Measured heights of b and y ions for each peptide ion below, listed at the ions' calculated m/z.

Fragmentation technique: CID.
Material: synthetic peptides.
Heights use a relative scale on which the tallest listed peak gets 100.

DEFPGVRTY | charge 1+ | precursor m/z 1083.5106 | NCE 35
392.145 1 b3
439.230 1 y3
489.198 1 b4
538.298 1 y4
546.219 1 b5
595.320 1 y5
645.288 1 b6
692.373 12 y6
801.389 8 b7
839.441 93 y7
902.437 5 b8
968.484 100 y8

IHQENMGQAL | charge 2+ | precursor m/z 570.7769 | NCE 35
203.139 9 y2
251.150 3 b2
331.198 1 y3
377.171 1 b6++
379.209 2 b3
388.219 6 y4
405.682 1 b7++
469.711 16 b8++
505.230 100 b9++
508.251 4 b4
514.235 10 y9++
519.260 6 y5
622.294 7 b5
633.302 3 y6
753.335 15 b6
762.345 1 y7
810.356 4 b7
890.404 2 y8
938.415 27 b8
1009.452 5 b9
1027.463 1 y9

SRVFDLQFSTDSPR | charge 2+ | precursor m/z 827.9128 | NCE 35
244.140 2 b2
272.172 2 y2
343.209 1 b3
359.204 54 y3
469.222 1 y8++
474.231 1 y4
490.277 3 b4
497.261 1 b8++
540.777 1 b9++
575.278 3 y5
583.278 1 y10++
591.301 1 b10++
605.304 94 b5
662.310 6 y6
692.331 1 b12++
706.346 1 y12++
718.388 6 b6
740.857 1 b13++
784.397 3 y13++
809.379 11 y7
846.447 6 b7
937.437 6 y8
993.515 5 b8
1050.521 100 y9
1080.547 2 b9
1165.548 7 y10
1181.595 1 b10
1296.622 98 b11
1312.617 6 y11
1383.654 7 b12
1411.685 6 y12
1480.707 2 b13

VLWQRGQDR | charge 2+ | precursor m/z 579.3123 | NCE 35
175.119 21 y1
213.160 3 b2
238.117 1 y4++
290.146 2 y2
316.167 1 y5++
342.203 1 b5++
380.196 2 y6++
399.239 1 b3
418.204 2 y3
434.743 1 b7++
473.236 10 y7++
475.226 24 y4
492.257 1 b8++
527.298 2 b4
529.778 7 y8++
631.327 1 y5
683.399 10 b5
740.420 2 b6
759.386 1 y6
868.479 8 b7
945.465 1 y7
983.506 100 b8

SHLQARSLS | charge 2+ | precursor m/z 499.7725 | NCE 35
219.134 1 y2
225.098 72 b2
269.143 1 b5++
306.166 1 y3
331.185 1 y6++
338.182 47 b3
347.193 5 b6++
387.727 1 y7++
390.709 16 b7++
447.251 97 b8++
456.257 28 y8++
462.267 9 y4
466.241 12 b4
533.304 23 y5
537.278 4 b5
661.363 59 y6
693.379 5 b6
774.447 100 y7
780.411 2 b7
893.495 2 b8
911.506 1 y8

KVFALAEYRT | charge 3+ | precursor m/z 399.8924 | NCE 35
114.589 1 b2++
138.587 1 y2++
223.642 1 b4++
276.167 16 y2
315.702 1 b6++
320.158 3 y5++
375.239 4 b3
376.701 6 y6++
412.219 2 y7++
439.230 81 y3
446.276 45 b4
461.755 3 b8++
485.753 2 y8++
535.287 1 y9++
539.806 17 b9++
559.360 100 b5
568.273 75 y4
630.397 32 b6
639.310 29 y5
752.394 1 y6
759.440 3 b7
823.431 1 y7
922.503 1 b8
970.499 1 y8

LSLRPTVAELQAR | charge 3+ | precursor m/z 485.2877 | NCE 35
175.119 7 y1
187.611 1 y3++
201.123 18 b2
235.658 1 b4++
244.153 9 y4++
246.156 22 y2
284.184 1 b5++
308.674 5 y5++
314.207 3 b3
344.193 42 y6++
374.215 67 y3
384.242 31 b7++
393.727 3 y7++
419.761 74 b8++
444.251 1 y8++
470.309 21 b4
487.299 2 y4
492.777 2 y9++
540.824 43 b10++
567.361 1 b5
570.828 12 y10++
604.854 13 b11++
616.341 61 y5
627.370 100 y11++
640.372 9 b12++
668.409 8 b6
670.886 58 y12++
687.378 35 y6
767.477 42 b7
786.447 1 y7
838.515 15 b8
887.495 1 y8
967.557 16 b9
984.547 1 y9
1080.641 1 b10

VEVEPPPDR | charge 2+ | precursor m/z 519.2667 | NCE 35
175.119 1 y1
229.118 26 b2
242.629 1 y4++
291.156 21 y5++
328.187 11 b3
355.677 1 y6++
387.199 1 y3
405.211 19 y7++
457.229 63 b4
469.733 2 y8++
484.251 5 y4
554.282 2 b5
581.304 100 y5
651.335 1 b6
710.347 21 y6
748.388 1 b7
809.415 28 y7
863.415 1 b8
938.458 1 y8

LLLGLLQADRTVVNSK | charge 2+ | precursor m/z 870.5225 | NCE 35
340.259 7 b3
348.188 33 y3
397.281 26 b4
447.256 24 y4
495.272 6 y9++
510.365 30 b5
546.325 12 y5
547.340 5 b10++
559.302 7 y10++
597.864 4 b11++
615.844 12 y11++
623.449 17 b6
647.372 18 y6
647.398 18 b12++
672.386 17 y12++
700.896 35 y13++
751.508 12 b7
753.954 12 b14++
757.438 100 y14++
797.470 26 b15++
803.473 88 y7
813.981 20 y15++
822.545 34 b8
918.500 28 y8
937.572 29 b9
989.537 46 y9
1093.673 19 b10
1117.596 50 y10
1194.720 17 b11
1230.680 39 y11
1293.789 73 b12
1343.764 10 y12
1392.857 97 b13
1400.786 10 y13
1506.900 37 b14
1513.870 4 y14
1593.932 12 b15
1626.954 1 y15

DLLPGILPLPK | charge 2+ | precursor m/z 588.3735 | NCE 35
229.118 12 b2
244.166 1 y2
284.197 1 y5++
340.739 1 y6++
342.202 21 b3
357.250 1 y3
369.250 1 y7++
417.776 35 y8++
439.255 1 b4
454.302 6 y4
474.318 15 y9++
496.277 1 b5
530.860 1 y10++
567.386 9 y5
609.361 7 b6
680.471 1 y6
722.445 5 b7
737.492 2 y7
819.497 1 b8
834.545 100 y8
932.582 3 b9
947.629 2 y9
1029.634 1 b10

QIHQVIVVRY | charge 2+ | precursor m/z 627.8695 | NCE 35
182.081 1 y1
242.150 1 b2
325.205 1 y5++
338.182 24 y2
379.209 8 b3
409.748 1 b7++
437.251 17 y3
459.282 1 b8++
507.298 100 y8++
536.319 34 y4
537.333 25 b9++
563.840 3 y9++
606.336 15 b5
649.403 41 y5
719.420 9 b6
748.472 31 y6
818.488 7 b7
876.530 35 y7
917.557 12 b8
1013.589 27 y8
1073.658 1 b9

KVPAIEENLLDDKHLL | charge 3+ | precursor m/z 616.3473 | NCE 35
228.171 2 b2
245.186 1 y2
255.674 1 y4++
313.187 1 y5++
325.223 1 b3
370.701 1 y6++
382.245 1 y3
384.219 1 b7++
396.261 1 b4
427.243 1 y7++
441.240 1 b8++
483.785 1 y8++
497.782 1 b9++
509.345 1 b5
510.340 1 y4
540.806 15 y9++
554.324 1 b10++
605.327 1 y10++
611.838 1 b11++
625.367 1 y5
638.387 1 b6
669.849 1 y11++
726.391 2 y12++
733.398 1 b13++
740.394 2 y6
761.909 1 y13++
767.430 1 b7
801.928 5 b14++
810.436 100 y14++
853.478 2 y7
859.970 14 y15++
881.473 1 b8
966.562 1 y8
994.557 1 b9
1080.605 1 y9
1107.641 1 b10
1209.647 1 y10
1222.668 1 b11
1337.695 1 b12
1338.690 1 y11
1451.774 1 y12
1465.790 1 b13